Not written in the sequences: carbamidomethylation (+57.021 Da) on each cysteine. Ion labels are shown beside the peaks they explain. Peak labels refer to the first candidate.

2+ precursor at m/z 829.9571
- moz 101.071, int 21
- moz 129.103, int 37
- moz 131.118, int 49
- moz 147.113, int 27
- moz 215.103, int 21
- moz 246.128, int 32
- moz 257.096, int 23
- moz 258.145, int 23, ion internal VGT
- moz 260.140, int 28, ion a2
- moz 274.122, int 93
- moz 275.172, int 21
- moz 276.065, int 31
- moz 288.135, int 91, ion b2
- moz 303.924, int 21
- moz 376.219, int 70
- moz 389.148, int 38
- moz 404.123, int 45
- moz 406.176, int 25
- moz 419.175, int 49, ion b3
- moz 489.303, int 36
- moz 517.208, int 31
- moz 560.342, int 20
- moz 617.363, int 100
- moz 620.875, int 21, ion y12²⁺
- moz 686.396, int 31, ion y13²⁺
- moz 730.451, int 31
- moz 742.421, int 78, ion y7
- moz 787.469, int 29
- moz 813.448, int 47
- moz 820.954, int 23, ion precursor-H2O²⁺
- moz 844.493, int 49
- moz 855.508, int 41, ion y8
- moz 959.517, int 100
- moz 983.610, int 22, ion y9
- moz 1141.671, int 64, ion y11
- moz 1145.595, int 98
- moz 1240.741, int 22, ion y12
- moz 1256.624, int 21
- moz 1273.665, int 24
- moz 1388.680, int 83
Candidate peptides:
1) TWMVGTKLPNSVLGR [90%]
Molecular formula: C74H123N21O20S
Calculated monoisotopic mass: 1657.8974 Da
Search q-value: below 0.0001
Protein: EH domain-containing protein 2 (Ehd2, Q8BH64)
Position in protein: 474-488
Neutral mass: 1657.900 Da
Residues whose order the peaks leave open: T1-W2, G5-T6, P9-R15

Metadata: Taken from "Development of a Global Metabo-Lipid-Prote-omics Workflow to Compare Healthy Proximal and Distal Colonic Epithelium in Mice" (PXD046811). Material from Mus musculus was analysed. Conditions of this sample: genotype: wild type; health: healthy. Protease for the digest: trypsin. Acquisition: HCD on Q Exactive HF-X.